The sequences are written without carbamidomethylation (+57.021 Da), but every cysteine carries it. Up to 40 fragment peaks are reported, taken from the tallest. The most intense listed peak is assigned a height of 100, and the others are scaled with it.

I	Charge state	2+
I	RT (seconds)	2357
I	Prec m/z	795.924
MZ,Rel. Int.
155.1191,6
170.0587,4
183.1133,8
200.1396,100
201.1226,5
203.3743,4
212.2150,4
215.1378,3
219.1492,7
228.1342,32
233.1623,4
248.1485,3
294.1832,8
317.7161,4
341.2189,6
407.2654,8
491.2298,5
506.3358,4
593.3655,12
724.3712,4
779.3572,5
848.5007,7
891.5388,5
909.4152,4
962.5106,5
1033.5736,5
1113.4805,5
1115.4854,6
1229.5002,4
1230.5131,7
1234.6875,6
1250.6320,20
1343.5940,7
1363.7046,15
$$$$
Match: NIIDDEANISVLFK 99%
Mods: none
Formula: C71H115N17O24
Intensity explained: 68%
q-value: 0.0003
Stretches of unproven order: N1-I2, D4-E6, A7-I9, F13-K14
Matched peaks:
- internal-IS-H2O, 183.1133
- a2, 200.1396
- internal-IS, 201.1226
- b2, 228.1342
- y2, 294.1832
- b3, 341.2189
- y3, 407.2654
- y4, 506.3358
- y5, 593.3655
- y8, 891.5388
- y11, 1250.6320
- y12, 1363.7046

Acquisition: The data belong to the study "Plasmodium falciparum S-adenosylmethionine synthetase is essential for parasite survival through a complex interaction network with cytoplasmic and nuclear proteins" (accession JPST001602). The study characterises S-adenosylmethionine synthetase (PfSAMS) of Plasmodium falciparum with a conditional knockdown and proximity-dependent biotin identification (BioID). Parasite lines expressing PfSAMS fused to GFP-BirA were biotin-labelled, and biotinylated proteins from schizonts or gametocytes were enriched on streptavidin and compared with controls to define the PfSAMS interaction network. Conditions of this sample: organism: Plasmodium falciparum; strain: NF54; extract: streptavidin pull-down of biotinylated proteins; method: nanoLC-MS/MS Orbitrap Exploris 480 DDA positive mode. Digested with trypsin. Fragmentation | HCD.